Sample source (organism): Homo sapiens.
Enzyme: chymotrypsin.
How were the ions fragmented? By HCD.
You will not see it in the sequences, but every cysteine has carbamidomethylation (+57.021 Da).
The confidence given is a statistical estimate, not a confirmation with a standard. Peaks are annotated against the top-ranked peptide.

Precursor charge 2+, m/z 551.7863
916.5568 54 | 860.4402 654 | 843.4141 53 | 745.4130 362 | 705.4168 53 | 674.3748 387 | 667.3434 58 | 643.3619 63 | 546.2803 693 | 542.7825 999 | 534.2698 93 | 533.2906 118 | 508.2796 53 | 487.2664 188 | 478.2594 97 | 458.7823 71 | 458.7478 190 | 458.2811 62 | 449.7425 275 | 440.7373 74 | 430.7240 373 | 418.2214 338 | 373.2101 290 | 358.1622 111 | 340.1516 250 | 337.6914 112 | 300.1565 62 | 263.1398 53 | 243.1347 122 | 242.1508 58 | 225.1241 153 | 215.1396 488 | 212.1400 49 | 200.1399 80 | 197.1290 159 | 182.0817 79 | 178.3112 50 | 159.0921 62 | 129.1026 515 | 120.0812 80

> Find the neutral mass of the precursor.
Result 1101.558 Da; calc: (m/z − 1.00728) × 2.

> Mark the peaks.
542.7825 [precursor-H2O++] | 546.2803 [y4] | 860.4402 [y7] | 215.1396 [a2] | 674.3748 [y5] | 430.7240 [y7++] | 745.4130 [y6] | 418.2214 [y3] | 373.2101 [y6++] | 449.7425 [b8++] | 340.1516 [b3-H2O] | 487.2664 [y8++] | 225.1241 [b2-H2O] | 243.1347 [b2] | 337.6914 [y5++] | 358.1622 [b3] | 478.2594 [y8-H2O++] | 200.1399 [int. AK] | 440.7373 [b8-H2O++] | 159.0921 [W immonium] | 300.1565 [int. LDA] | 667.3434 [b6-H2O] | 843.4141 [y7-NH3]

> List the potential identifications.
ELDAKQGRW, very strong, 99%

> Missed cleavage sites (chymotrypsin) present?
1 altogether: after L2.

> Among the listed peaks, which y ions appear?
y3, y4, y5, y6, y7 and y8.